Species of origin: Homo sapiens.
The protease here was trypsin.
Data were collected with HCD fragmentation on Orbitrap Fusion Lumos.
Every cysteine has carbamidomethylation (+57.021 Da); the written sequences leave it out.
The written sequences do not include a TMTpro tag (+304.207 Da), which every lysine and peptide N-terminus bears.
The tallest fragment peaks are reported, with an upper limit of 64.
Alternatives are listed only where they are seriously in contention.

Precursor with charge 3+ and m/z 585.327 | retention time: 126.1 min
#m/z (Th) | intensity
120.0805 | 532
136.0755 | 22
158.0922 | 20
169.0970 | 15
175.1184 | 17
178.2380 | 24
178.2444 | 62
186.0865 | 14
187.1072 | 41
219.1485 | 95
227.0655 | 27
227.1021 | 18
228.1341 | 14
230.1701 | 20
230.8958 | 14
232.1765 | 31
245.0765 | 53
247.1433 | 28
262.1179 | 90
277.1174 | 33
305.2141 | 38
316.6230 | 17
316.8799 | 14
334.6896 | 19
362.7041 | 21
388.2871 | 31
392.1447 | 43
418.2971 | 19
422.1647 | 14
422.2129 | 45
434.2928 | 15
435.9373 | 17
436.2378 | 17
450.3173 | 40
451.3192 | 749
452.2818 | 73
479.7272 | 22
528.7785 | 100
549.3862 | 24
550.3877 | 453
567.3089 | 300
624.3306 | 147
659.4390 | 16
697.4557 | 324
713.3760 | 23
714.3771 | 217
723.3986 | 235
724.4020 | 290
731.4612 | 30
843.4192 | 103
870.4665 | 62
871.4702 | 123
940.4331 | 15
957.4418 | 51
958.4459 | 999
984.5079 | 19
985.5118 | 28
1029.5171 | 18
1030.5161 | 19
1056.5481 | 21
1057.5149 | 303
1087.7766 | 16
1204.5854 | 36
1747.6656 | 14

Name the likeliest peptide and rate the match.
1) FDFEDVFVK	secure, 99%

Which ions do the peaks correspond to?
imm F at 120.0805, internal VF-CO at 219.1485, internal ED-H2O at 227.0655, internal ED at 245.0765, internal VF at 247.1433, internal FE at 277.1174, intact tag at 305.2141, internal DFE at 392.1447, y1-NH3 at 434.2928, y1 at 451.3192, b1 at 452.2818, y2 at 550.3877, b2 at 567.3089, y3 at 697.4557, b3 at 714.3771, b4 at 843.4192, b5-H2O at 940.4331, b5 at 958.4459, a6 at 1029.5171, a6 M+1 at 1030.5161, b6 at 1057.5149, b7 at 1204.5854

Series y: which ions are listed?
y1, y2 and y3.